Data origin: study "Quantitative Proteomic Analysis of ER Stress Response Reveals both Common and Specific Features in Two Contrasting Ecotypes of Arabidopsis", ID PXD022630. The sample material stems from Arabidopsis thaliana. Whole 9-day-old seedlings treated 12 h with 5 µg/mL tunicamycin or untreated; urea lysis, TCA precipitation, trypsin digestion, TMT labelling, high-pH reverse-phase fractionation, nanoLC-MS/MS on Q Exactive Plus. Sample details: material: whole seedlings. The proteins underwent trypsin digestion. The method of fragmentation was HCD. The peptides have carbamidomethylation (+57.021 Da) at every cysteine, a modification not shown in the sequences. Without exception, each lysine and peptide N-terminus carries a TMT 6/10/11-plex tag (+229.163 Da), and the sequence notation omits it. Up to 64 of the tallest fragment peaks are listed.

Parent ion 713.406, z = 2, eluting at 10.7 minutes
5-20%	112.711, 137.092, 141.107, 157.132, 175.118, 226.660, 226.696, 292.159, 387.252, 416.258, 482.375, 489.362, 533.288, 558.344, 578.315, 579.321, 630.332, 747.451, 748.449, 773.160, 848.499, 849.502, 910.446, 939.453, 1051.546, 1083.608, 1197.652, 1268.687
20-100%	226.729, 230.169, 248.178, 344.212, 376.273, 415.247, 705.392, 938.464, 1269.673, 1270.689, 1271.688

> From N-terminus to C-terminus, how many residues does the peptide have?
9 residues.

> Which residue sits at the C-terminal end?
Lysine [K].

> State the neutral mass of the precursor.
1424.797 Da, found by subtracting 1.00728 from the m/z and multiplying the difference by 2.

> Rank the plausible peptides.
1. NAYTGSNIK, 99%

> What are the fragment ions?
cleaved tag = 230.17, b1 = 344.21, y1 = 376.27, a2 = 387.25, b2 = 415.25, b2 isotope = 416.26, y2 = 489.36, y8-NH3++ = 533.29, b3 = 578.32, y5 = 747.45, y6 = 848.50